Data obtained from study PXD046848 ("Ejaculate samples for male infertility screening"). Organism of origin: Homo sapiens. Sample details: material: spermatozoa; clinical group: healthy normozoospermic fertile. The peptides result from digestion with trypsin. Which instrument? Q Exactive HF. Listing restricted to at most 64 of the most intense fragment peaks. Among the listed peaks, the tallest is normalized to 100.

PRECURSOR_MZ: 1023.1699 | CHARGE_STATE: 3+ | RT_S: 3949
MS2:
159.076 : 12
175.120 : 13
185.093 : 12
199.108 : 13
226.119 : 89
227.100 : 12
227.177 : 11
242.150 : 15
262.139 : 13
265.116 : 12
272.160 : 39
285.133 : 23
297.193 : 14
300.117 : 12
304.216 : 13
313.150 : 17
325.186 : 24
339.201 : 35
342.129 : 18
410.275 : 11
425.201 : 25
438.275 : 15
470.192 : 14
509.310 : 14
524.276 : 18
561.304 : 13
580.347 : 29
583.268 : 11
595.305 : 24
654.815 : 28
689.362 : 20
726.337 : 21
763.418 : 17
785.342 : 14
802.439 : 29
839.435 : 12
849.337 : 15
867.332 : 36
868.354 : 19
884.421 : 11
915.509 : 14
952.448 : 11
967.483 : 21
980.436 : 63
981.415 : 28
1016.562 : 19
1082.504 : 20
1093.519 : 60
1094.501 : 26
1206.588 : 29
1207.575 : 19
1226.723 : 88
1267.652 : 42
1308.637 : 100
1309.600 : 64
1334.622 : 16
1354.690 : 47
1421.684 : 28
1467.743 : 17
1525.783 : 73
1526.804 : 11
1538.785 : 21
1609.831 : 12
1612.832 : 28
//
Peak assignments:
ion	m/z
y2	262.139
y3	425.201
y4	524.276
y5	595.305
y6	726.337
y7	839.435
y9	967.483
y10	1082.504
y12	1308.637
y12(2+)	654.815
b2	285.133
b7	867.332
b8	980.436
b9	1093.519
b10	1206.588
b12	1421.684
y24-H2O(2+)	1354.690
b7-H2O	849.337
GAL internal	242.150
QSP internal	313.150
PQL internal	339.201
PED internal	342.129
PEDGAL internal	583.268
Candidate: FHGTC(+57.02)TYILLQSPQLPEDGALMAVYDK (99%)
Modifications: carbamidomethylation on C5
Molecular formula: C138H211N33O42S2
Calculated monoisotopic mass: 3066.4831 Da
Bonds covered: 15 of 26
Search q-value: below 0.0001
Neutral mass: 3066.488 Da